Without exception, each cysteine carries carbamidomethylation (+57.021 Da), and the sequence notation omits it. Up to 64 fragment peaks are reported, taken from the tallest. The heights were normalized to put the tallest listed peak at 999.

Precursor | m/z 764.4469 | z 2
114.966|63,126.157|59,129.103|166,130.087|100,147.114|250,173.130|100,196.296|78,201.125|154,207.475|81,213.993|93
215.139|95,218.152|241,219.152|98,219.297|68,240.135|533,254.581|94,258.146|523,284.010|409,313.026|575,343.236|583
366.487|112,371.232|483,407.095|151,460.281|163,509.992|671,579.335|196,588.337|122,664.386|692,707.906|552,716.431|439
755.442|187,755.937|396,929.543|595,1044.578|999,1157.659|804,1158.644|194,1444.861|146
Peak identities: 129.103 = y1-H2O, 130.087 = y1-NH3, 147.114 = y1, 173.130 = a2, 201.125 = b2, 218.152 = y2, 240.135 = b3-H2O, 258.146 = b3, 343.236 = a4, 371.232 = b4, 460.281 = y4, 579.335 = y10++, 588.337 = y5, 664.386 = y12++, 707.906 = y13++, 716.431 = y6, 755.442 = precursor-H2O++, 755.937 = precursor-NH3++, 929.543 = y8, 1044.578 = y9, 1157.659 = y10
Ranked matches: {"LSGLLDNVKQELAK": 0.99}
Calculated monoisotopic mass: 1526.8668 Da | Error: +8.1 ppm | Bond coverage: 11 of 13 | Neutral mass: 1526.879 Da | Residues the ladder does not order: N7-V8, E11-L12

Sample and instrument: The sample originates from Homo sapiens. Note that fragmentation was by HCD.